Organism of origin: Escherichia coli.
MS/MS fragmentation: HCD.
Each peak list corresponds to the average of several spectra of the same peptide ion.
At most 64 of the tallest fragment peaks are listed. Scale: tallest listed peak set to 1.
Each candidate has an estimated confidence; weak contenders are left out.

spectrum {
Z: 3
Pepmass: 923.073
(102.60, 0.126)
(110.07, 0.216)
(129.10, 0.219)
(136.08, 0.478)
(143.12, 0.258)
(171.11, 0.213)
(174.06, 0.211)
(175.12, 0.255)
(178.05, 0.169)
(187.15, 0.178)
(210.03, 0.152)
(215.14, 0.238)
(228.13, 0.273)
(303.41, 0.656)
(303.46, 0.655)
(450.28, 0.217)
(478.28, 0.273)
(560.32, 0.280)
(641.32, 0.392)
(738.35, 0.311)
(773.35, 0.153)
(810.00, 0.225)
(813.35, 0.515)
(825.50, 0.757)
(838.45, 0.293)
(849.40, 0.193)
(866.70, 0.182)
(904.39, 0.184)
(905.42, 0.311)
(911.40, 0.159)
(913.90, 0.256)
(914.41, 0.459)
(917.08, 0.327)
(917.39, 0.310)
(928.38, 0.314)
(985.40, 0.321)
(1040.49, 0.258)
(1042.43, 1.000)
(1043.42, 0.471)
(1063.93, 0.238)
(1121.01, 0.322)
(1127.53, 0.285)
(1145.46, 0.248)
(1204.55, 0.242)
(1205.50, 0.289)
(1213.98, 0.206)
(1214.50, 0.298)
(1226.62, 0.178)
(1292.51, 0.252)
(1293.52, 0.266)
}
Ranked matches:
1) AVGLHYFSKGNGEDSYGGN[+0.9840]GDMTYAR (0.99)
Formula: C119H171N33O42S | Backbone bonds with an ion: 13 of 25 | Order not fixed by the main ion series: A1-V2, F7-D14, G20-D21, M22-A25
Peak labels: 110.07 immonium H, 136.08 immonium Y, 143.12 a2, 171.11 b2, 175.12 y1, 228.13 b3, 450.28 a5, 478.28 b5, 641.32 b6, 738.35 b14²⁺, 773.35 b15-NH3²⁺, 813.35 y7, 911.40 b18-H2O²⁺, 917.08 parent-H2O³⁺, 917.39 parent-NH3³⁺, 928.38 y8, 985.40 y9, 1042.43 y10, 1043.42 y10 13C, 1063.93 b21²⁺, 1145.46 y21²⁺, 1205.50 y11, 1213.98 y22²⁺, 1214.50 y22²⁺ 13C, 1292.51 y12, 1293.52 y12 13C